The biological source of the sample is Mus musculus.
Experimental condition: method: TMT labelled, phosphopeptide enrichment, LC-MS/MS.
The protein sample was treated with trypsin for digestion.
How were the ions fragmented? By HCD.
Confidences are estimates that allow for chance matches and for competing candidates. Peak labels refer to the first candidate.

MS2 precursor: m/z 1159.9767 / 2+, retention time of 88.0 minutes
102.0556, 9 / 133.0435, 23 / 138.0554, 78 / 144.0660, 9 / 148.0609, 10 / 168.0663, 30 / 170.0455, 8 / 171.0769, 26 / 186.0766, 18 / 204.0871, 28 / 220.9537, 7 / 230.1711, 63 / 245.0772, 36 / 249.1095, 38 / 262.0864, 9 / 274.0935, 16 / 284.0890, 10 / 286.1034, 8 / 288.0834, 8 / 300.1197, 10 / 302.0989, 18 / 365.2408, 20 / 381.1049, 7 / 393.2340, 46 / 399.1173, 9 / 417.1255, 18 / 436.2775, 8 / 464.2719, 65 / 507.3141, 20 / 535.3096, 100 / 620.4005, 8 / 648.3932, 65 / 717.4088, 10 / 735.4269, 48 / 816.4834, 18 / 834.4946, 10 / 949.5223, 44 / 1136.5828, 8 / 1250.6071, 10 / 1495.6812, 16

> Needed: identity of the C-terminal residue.
E = glutamate.

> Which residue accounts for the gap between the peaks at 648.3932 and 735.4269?
The interval measures 87.0337 and matches serine (S), residue mass 87.0320.

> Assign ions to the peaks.
imm E = 102.0556 | imm C(cam) = 133.0435 | y1 = 148.0609 | cleaved tag = 230.1711 | internal-ED = 245.0772 | y2 = 249.1095 | internal-C[+57.0215]T = 262.0864 | internal-DGE-18 = 284.0890 | internal-GDD = 288.0834 | internal-DGE = 302.0989 | a1 = 365.2408 | b1 = 393.2340 | internal-DGED = 417.1255 | a2 = 436.2775 | b2 = 464.2719 | a3 = 507.3141 | b3 = 535.3096 | a4 = 620.4005 | b4 = 648.3932 | b5-18 = 717.4088 | b5 = 735.4269 | b6-18 = 816.4834 | b6 = 834.4946 | b7 = 949.5223 | b10 = 1250.6071

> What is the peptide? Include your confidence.
[+229.1629]-YAALSVDGEDEDEGDDC[+57.0215]TE, near certain

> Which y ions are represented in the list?
y1 and y2.

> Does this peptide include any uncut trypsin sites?
The peptide contains none.

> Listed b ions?
b1, b2, b3, b4, b5, b6, b7 and b10.

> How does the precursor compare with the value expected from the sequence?
Since the calculated m/z is 1159.9682, the error works out to +7.3 ppm.